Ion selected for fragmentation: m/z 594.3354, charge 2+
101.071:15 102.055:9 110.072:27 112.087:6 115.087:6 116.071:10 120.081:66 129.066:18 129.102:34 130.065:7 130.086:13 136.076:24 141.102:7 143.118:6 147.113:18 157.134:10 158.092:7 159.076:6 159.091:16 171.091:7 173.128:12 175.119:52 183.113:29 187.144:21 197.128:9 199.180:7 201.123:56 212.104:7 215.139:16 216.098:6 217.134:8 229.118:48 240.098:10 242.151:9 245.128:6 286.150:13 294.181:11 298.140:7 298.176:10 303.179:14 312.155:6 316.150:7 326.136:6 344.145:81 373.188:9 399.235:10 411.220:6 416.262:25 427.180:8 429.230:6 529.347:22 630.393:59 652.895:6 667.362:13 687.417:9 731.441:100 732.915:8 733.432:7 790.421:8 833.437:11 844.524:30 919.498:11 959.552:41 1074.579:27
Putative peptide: LDDLTTLLQR [0.99]
Precursor mass error: +0.4 ppm; Matched intensity: 57%; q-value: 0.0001; Source protein: Indoleamine 2,3-dioxygenase (NCU05752, Q7S4S0); Residues: 204-213; Stretches of unproven order: none
Peak assignments:
101.071 15 imm. Q
102.055 9 unknown
110.072 27 unknown
112.087 6 imm. R-NH3
115.087 6 unknown
116.071 10 unknown
120.081 66 unknown
129.066 18 unknown
129.102 34 unknown
130.065 7 unknown
130.086 13 unknown
136.076 24 unknown
141.102 7 unknown
143.118 6 unknown
147.113 18 unknown
157.134 10 unknown
158.092 7 y1-NH3
159.076 6 unknown
159.091 16 unknown
171.091 7 unknown
173.128 12 unknown
175.119 52 y1
183.113 29 unknown
187.144 21 internal-LT-CO
197.128 9 internal-LT-H2O
199.180 7 unknown
201.123 56 a2
212.104 7 unknown
215.139 16 internal-LT
216.098 6 unknown
217.134 8 unknown
229.118 48 b2
240.098 10 unknown
242.151 9 internal-LQ
245.128 6 unknown
286.150 13 y2-NH3
294.181 11 unknown
298.140 7 unknown
298.176 10 unknown
303.179 14 y2
312.155 6 unknown
316.150 7 a3
326.136 6 b3-H2O
344.145 81 b3
373.188 9 unknown
399.235 10 y3-NH3
411.220 6 unknown
416.262 25 y3
427.180 8 unknown
429.230 6 unknown
529.347 22 y4
630.393 59 y5
652.895 6 unknown
667.362 13 unknown
687.417 9 unknown
731.441 100 y6
732.915 8 unknown
733.432 7 unknown
790.421 8 unknown
833.437 11 unknown
844.524 30 y7
919.498 11 unknown
959.552 41 y8
1074.579 27 y9

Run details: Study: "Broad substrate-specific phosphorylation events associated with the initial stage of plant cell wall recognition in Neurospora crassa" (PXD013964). The sample analysed here came from Neurospora crassa. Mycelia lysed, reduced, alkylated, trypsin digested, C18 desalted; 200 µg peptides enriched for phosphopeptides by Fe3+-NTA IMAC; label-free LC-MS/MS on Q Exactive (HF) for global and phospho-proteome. Digestion of the proteins employed trypsin.